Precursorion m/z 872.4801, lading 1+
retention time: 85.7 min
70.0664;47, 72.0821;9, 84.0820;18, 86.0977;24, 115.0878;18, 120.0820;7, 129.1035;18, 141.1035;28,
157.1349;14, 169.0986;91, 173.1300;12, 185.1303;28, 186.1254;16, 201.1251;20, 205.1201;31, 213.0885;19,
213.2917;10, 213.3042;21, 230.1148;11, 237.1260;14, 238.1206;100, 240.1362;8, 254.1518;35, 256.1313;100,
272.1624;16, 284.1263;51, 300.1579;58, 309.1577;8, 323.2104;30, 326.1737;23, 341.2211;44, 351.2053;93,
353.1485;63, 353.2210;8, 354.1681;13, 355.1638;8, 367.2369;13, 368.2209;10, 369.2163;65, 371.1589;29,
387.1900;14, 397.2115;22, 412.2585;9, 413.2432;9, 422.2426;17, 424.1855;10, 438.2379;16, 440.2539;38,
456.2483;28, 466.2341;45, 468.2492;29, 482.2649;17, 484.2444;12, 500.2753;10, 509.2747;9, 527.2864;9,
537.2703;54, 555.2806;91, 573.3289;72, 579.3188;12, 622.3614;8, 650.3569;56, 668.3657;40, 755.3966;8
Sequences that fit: {"ALDPASISV": "99%"}
Mods: none
Molecular formula: C38H65N9O14
Theoretical neutral mass: 871.4651 Da
Precursor error: +8.9 ppm
Cleavages seen: 7 of 8
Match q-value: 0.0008
Organism: Homo sapiens
Measured neutral mass: 871.473 Da
Order not shown by the fragments: A1-L2
Peak labels:
- immonium P, 70.07
- immonium V, 72.08
- immonium L/I, 86.10
- a2, 157.13
- b2, 185.13
- y2, 205.12
- int(PAS-H2O), 238.12
- int(PAS), 256.13
- a3, 272.16
- int(DPA), 284.13
- b3, 300.16
- int(LDP), 326.17
- a4, 369.22
- int(DPAS), 371.16
- b4, 397.21
- a5, 440.25
- int(PASIS), 456.25
- b5, 468.25
- a6, 527.29
- b6-H2O, 537.27
- b6, 555.28
- y6, 573.33
- b7-H2O, 650.36
- b7, 668.37
- b8, 755.40

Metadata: Organism of origin: Homo sapiens. Sample conditions: strain: HAP1; material: cultured cells; extract: HLA class I immunopeptides (W6/32 immunoprecipitation). The spectra come from peptides that were not subjected to protease digestion. Acquisition details: instrument Q Exactive HF, fragmentation HCD.